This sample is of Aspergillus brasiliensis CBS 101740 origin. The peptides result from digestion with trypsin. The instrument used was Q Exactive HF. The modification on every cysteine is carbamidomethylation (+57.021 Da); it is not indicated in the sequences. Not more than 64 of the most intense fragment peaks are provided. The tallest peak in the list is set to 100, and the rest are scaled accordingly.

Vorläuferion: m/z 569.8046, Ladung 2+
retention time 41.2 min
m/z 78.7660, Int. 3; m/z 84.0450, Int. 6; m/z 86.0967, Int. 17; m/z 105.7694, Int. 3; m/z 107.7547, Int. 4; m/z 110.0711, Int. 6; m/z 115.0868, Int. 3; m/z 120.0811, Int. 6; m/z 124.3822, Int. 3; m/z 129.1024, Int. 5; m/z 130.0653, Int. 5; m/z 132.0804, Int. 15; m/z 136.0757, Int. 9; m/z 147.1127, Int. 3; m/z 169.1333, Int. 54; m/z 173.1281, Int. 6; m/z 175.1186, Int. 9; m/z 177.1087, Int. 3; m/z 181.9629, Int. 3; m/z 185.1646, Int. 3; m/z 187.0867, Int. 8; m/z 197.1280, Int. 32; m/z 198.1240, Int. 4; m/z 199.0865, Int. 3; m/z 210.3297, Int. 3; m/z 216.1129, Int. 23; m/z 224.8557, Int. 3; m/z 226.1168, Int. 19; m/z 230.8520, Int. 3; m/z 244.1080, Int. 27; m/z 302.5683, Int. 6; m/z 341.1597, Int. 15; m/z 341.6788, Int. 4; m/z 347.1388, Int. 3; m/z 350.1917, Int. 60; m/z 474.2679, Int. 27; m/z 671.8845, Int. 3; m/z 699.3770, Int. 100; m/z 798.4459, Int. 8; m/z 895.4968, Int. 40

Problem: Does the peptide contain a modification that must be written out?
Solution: The answer is no.

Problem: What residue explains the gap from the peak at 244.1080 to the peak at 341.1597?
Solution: The spacing comes out at 97.0517. That corresponds to proline (P), residue mass 97.0528.

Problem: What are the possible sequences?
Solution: GWPVPQPTTR
ID confidence: 99%
Other contenders: nothing close

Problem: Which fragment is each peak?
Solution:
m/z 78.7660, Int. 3 ?; m/z 84.0450, Int. 6 immonium Q-NH3; m/z 86.0967, Int. 17 ?; m/z 105.7694, Int. 3 ?; m/z 107.7547, Int. 4 ?; m/z 110.0711, Int. 6 ?; m/z 115.0868, Int. 3 ?; m/z 120.0811, Int. 6 ?; m/z 124.3822, Int. 3 ?; m/z 129.1024, Int. 5 ?; m/z 130.0653, Int. 5 ?; m/z 132.0804, Int. 15 ?; m/z 136.0757, Int. 9 ?; m/z 147.1127, Int. 3 ?; m/z 169.1333, Int. 54 int. PV-CO; m/z 173.1281, Int. 6 ?; m/z 175.1186, Int. 9 y1; m/z 177.1087, Int. 3 ?; m/z 181.9629, Int. 3 ?; m/z 185.1646, Int. 3 ?; m/z 187.0867, Int. 8 ?; m/z 197.1280, Int. 32 int. PV; m/z 198.1240, Int. 4 int. PQ-CO; m/z 199.0865, Int. 3 ?; m/z 210.3297, Int. 3 ?; m/z 216.1129, Int. 23 a2; m/z 224.8557, Int. 3 ?; m/z 226.1168, Int. 19 int. PQ; m/z 230.8520, Int. 3 ?; m/z 244.1080, Int. 27 b2; m/z 302.5683, Int. 6 ?; m/z 341.1597, Int. 15 b3; m/z 341.6788, Int. 4 y6-NH3²⁺; m/z 347.1388, Int. 3 ?; m/z 350.1917, Int. 60 y6²⁺; m/z 474.2679, Int. 27 y4; m/z 671.8845, Int. 3 ?; m/z 699.3770, Int. 100 y6; m/z 798.4459, Int. 8 y7; m/z 895.4968, Int. 40 y8

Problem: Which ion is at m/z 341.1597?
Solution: The peak at m/z 341.1597 is assigned to b3, which represents the first 3 residues (GWP), charge 1+.